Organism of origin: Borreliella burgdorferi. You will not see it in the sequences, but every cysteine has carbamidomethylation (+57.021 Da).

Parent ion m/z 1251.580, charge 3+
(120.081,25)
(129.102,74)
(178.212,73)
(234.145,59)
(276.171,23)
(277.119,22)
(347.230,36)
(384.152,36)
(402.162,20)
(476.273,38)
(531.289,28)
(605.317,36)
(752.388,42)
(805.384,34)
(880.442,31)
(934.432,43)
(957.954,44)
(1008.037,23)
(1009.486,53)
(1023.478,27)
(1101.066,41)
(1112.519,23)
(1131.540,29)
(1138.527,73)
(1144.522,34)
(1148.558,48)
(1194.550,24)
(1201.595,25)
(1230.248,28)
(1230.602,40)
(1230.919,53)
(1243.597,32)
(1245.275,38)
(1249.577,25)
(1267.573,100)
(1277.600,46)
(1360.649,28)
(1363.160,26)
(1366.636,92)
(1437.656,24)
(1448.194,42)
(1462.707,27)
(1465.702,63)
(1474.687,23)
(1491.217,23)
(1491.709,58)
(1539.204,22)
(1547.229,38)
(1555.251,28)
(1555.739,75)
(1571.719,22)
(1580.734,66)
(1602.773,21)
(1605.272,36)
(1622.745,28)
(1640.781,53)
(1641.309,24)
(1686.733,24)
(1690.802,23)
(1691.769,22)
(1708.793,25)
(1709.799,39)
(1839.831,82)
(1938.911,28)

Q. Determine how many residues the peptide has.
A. 31 residues.

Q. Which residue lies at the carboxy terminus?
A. Residue: lysine (K).

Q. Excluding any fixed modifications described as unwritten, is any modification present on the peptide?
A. Yes. The peptide carries the following: oxidation on M12.

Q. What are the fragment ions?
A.
ion	m/z
Imm-F	120.08
y1-H2O	129.10
y2	234.15
int FK	276.17
int EF	277.12
y3	347.23
b4-H2O	384.15
b4	402.16
y4	476.27
y5	605.32
y6	752.39
b7	805.38
y7	880.44
b8	934.43
y8	1009.49
b10-NH3	1131.54
y9	1138.53
b19++	1144.52
b10	1148.56
parent-CH4SO+++	1230.25
parent-CH4SO+++ isotope	1230.60
parent-CH4SO+++ 2nd isotope	1230.92
b21++	1243.60
y10-H2O	1249.58
y10	1267.57
b11	1277.60
b12-CH4SO	1360.65
y11	1366.64
y12	1465.70
y24++	1474.69
b13	1571.72
y13	1580.73
y26++	1602.77
b14-CH4SO	1622.75
b14	1686.73
y14-H2O	1690.80
y14-NH3	1691.77
y14	1708.79
y14 isotope	1709.80
y15	1839.83
y16	1938.91

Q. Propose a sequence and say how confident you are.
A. ANSEFKQETLEM[Oxidation]FDKVMQDVVEEEQFEEISK, very high

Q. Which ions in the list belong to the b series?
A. b4, b7, b8, b10, b11, b13, b14, b19 and b21.

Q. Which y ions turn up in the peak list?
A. y2, y3, y4, y5, y6, y7, y8, y9, y10, y11, y12, y13, y14, y15, y16, y24 and y26.

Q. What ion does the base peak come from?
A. m/z 1267.573 = y10; the last 10 residues (EEEQFEEISK), charge 1+.

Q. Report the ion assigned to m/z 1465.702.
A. At m/z 1465.702: y12, corresponding to the last 12 residues (VVEEEQFEEISK), charge 1+.